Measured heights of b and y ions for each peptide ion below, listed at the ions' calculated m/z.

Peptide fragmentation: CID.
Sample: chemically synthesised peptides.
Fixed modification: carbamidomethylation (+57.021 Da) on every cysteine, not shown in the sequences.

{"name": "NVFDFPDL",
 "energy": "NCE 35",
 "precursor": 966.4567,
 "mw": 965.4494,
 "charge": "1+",
 "peaks": {"344.182": [150, "y3"], "361.187": [60, "b3"], "476.214": [210, "b4"], "491.250": [220, "y4"], "606.277": [430, "y5"], "623.282": [1000, "b5"], "720.335": [70, "b6"], "753.345": [160, "y6"], "835.362": [80, "b7"]}}

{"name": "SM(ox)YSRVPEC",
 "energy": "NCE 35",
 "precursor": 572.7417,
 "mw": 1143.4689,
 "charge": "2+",
 "peaks": {"179.048": [60, "y1"], "235.075": [110, "b2"], "308.091": [10, "y2"], "398.138": [50, "b3"], "405.144": [920, "y3"], "419.200": [20, "b7++"], "455.708": [10, "y7++"], "483.721": [40, "b8++"], "485.170": [20, "b4"], "504.212": [130, "y4"], "529.226": [20, "y8++"], "641.271": [120, "b5"], "660.313": [60, "y5"], "740.340": [1000, "b6"], "747.345": [130, "y6"], "837.392": [20, "b7"], "910.409": [320, "y7"], "966.435": [200, "b8"]}}

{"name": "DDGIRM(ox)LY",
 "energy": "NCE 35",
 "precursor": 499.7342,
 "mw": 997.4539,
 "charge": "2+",
 "peaks": {"182.081": [580, "y1"], "231.061": [130, "b2"], "288.083": [180, "b3"], "295.165": [70, "y2"], "299.655": [20, "y4++"], "352.655": [70, "b6++"], "356.197": [20, "y5++"], "384.707": [180, "y6++"], "401.167": [290, "b4"], "409.197": [400, "b7++"], "442.201": [100, "y3"], "557.268": [60, "b5"], "598.302": [830, "y4"], "704.303": [150, "b6"], "711.386": [50, "y5"], "768.407": [270, "y6"], "817.387": [1000, "b7"]}}

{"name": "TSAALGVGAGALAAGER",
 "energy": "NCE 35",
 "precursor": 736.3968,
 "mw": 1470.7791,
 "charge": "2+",
 "peaks": {"304.162": [40, "y2"], "331.161": [40, "b4"], "361.183": [150, "y3"], "372.704": [10, "y8++"], "408.222": [40, "y9++"], "432.220": [290, "y4"], "436.733": [20, "y10++"], "444.245": [100, "b5"], "486.267": [20, "y11++"], "501.267": [60, "b6"], "503.257": [340, "y5"], "514.778": [30, "y12++"], "571.320": [170, "y13++"], "600.335": [290, "b7"], "606.838": [90, "y14++"], "616.341": [260, "y6"], "642.357": [100, "y15++"], "657.357": [120, "b8"], "687.378": [250, "y7"], "728.394": [250, "b9"], "744.400": [620, "y8"], "785.415": [80, "b10"], "815.437": [270, "y9"], "856.452": [150, "b11"], "872.458": [1000, "y10"], "969.536": [720, "b12"], "971.527": [210, "y11"], "1028.548": [510, "y12"], "1040.573": [160, "b13"], "1111.611": [120, "b14"], "1141.632": [80, "y13"], "1168.632": [30, "b15"], "1212.670": [30, "y14"], "1297.675": [70, "b16"]}}

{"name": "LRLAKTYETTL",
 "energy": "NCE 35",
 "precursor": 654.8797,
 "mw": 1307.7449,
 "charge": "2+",
 "peaks": {"233.150": [108, "y2"], "270.192": [138, "b2"], "291.708": [15, "b5++"], "334.197": [92, "y3"], "383.277": [108, "b3"], "423.763": [46, "b7++"], "428.227": [31, "y7++"], "454.314": [477, "b4"], "463.240": [31, "y4"], "488.285": [200, "b8++"], "538.809": [523, "b9++"], "582.409": [708, "b5"], "589.332": [846, "b10++"], "598.338": [1000, "y10++"], "626.303": [369, "y5"], "683.456": [292, "b6"], "727.351": [77, "y6"], "846.520": [431, "b7"], "855.446": [92, "y7"], "926.483": [62, "y8"], "975.562": [892, "b8"], "1039.567": [138, "y9"], "1076.610": [169, "b9"], "1177.658": [31, "b10"]}}

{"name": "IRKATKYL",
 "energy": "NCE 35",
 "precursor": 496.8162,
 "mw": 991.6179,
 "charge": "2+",
 "peaks": {"270.192": [20, "b2"], "295.165": [200, "y2"], "349.737": [330, "b6++"], "398.287": [20, "b3"], "423.260": [310, "y3"], "431.269": [1000, "b7++"], "440.274": [350, "y7++"], "469.325": [50, "b4"], "524.308": [20, "y4"], "570.372": [40, "b5"], "595.345": [30, "y5"], "698.467": [370, "b6"], "723.440": [30, "y6"], "861.531": [20, "b7"]}}

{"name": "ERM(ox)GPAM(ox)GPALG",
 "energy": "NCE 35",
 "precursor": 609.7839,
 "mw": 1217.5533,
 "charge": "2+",
 "peaks": {"189.123": [20, "y2"], "260.160": [10, "y3"], "286.151": [20, "b2"], "357.213": [40, "y4"], "403.170": [10, "b7++"], "414.235": [80, "y5"], "433.186": [30, "b3"], "480.207": [40, "b9++"], "490.208": [40, "b4"], "515.726": [220, "b10++"], "545.263": [30, "y11++"], "561.270": [120, "y6"], "572.268": [1000, "b11++"], "587.261": [200, "b5"], "658.298": [60, "b6"], "729.360": [30, "y8"], "786.381": [30, "y9"], "805.333": [90, "b7"], "862.355": [40, "b8"], "933.417": [40, "y10"], "1030.444": [30, "b10"]}}

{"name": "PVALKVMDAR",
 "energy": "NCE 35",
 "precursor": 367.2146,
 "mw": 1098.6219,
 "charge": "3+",
 "peaks": {"197.128": [110, "b2"], "246.156": [440, "y2"], "268.166": [50, "b3"], "296.150": [170, "y5++"], "304.710": [60, "b6++"], "360.197": [20, "y6++"], "361.183": [50, "y3"], "381.250": [70, "b4"], "416.739": [50, "y7++"], "427.744": [140, "b8++"], "452.258": [1000, "y8++"], "492.223": [230, "y4"], "501.792": [230, "y9++"], "509.345": [50, "b5"], "591.292": [100, "y5"], "719.387": [20, "y6"]}}

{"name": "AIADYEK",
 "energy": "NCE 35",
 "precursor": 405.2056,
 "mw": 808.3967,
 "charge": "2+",
 "peaks": {"185.128": [230, "b2"], "256.166": [20, "b3"], "369.687": [20, "y6++"], "554.246": [40, "y4"], "625.283": [1000, "y5"], "663.298": [10, "b6"]}}

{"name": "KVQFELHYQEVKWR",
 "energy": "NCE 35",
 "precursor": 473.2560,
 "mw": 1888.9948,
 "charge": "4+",
 "peaks": {"175.119": [20, "y1"], "228.171": [70, "b2"], "245.150": [50, "y3++"], "294.684": [630, "y4++"], "356.229": [10, "b3"], "359.206": [20, "y5++"], "361.198": [290, "y2"], "382.533": [310, "y8+++"], "420.228": [1000, "y9+++"], "423.235": [20, "y6++"], "441.745": [70, "b7++"], "463.242": [20, "y10+++"], "489.293": [190, "y3"], "503.298": [30, "b4"], "504.767": [300, "y7++"], "512.265": [100, "y11+++"], "523.277": [30, "b8++"], "554.951": [160, "y12+++"], "573.296": [220, "y8++"], "587.306": [60, "b9++"], "588.362": [760, "y4"], "629.838": [160, "y9++"], "632.340": [140, "b5"], "651.828": [530, "b10++"], "694.359": [80, "y10++"], "701.362": [40, "b11++"], "717.404": [40, "y5"], "745.424": [50, "b6"], "767.894": [510, "y11++"], "831.923": [30, "y12++"], "845.463": [20, "y6"], "882.483": [10, "b7"], "1008.526": [10, "y7"]}}

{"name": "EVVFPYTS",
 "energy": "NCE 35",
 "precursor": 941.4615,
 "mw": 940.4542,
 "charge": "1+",
 "peaks": {"328.187": [20, "b3"], "370.161": [10, "y3"], "467.214": [1000, "y4"], "475.255": [50, "b4"], "572.308": [30, "b5"], "614.282": [620, "y5"], "713.350": [130, "y6"], "735.371": [140, "b6"], "836.419": [490, "b7"]}}

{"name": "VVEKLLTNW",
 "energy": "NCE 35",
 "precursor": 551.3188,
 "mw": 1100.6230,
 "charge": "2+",
 "peaks": {"199.144": [220, "b2"], "205.097": [763, "y1"], "228.644": [51, "b4++"], "285.186": [51, "b5++"], "319.140": [271, "y2"], "328.187": [34, "b3"], "341.729": [51, "b6++"], "392.252": [51, "b7++"], "420.188": [661, "y3"], "449.274": [339, "b8++"], "452.250": [51, "y7++"], "456.282": [153, "b4"], "501.785": [136, "y8++"], "533.272": [1000, "y4"], "569.366": [136, "b5"], "646.356": [102, "y5"], "682.450": [898, "b6"], "774.451": [153, "y6"], "783.497": [305, "b7"], "897.540": [712, "b8"], "903.493": [813, "y7"], "1002.562": [34, "y8"]}}